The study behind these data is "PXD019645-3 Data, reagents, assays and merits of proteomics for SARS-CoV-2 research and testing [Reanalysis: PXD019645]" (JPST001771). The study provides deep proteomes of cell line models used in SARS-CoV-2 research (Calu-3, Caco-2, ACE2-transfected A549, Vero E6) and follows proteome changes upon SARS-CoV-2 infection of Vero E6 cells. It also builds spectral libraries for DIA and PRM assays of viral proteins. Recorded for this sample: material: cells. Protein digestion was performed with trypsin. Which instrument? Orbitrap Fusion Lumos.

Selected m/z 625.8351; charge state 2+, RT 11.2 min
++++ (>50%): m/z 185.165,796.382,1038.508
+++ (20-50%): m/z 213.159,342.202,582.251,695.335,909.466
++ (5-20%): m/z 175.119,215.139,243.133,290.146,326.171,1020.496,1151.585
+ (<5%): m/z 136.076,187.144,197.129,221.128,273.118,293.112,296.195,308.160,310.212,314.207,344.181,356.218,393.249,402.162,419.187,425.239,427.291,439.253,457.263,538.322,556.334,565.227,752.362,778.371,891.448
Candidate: VIEITIYEDR
Assignment confidence: high, 99%
Mods: none
Bonds covered: 9 of 9
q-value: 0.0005
Measured neutral mass: 1249.656 Da
Order not fixed by the main ion series: none
Ion assignments: 1038.508 -> y8, 185.165 -> a2, 796.382 -> y6, 909.466 -> y7, 213.159 -> b2, 582.251 -> y4, 342.202 -> b3, 695.335 -> y5, 175.119 -> y1, 1020.496 -> y8-H2O, 215.139 -> int(IT), 243.133 -> int(IE), 290.146 -> y2, 1151.585 -> y9, 326.171 -> int(EIT-H2O), 419.187 -> y3, 565.227 -> y4-NH3, 538.322 -> b5-H2O, 197.129 -> int(IT-H2O), 187.144 -> int(IT-CO), 344.181 -> int(EIT), 457.263 -> int(IEIT), 891.448 -> y7-H2O, 273.118 -> y2-NH3, 314.207 -> a3, 136.076 -> Imm-Y, 356.218 -> int(IEI), 778.371 -> y6-H2O, 556.334 -> b5, 293.112 -> int(YE), 402.162 -> y3-NH3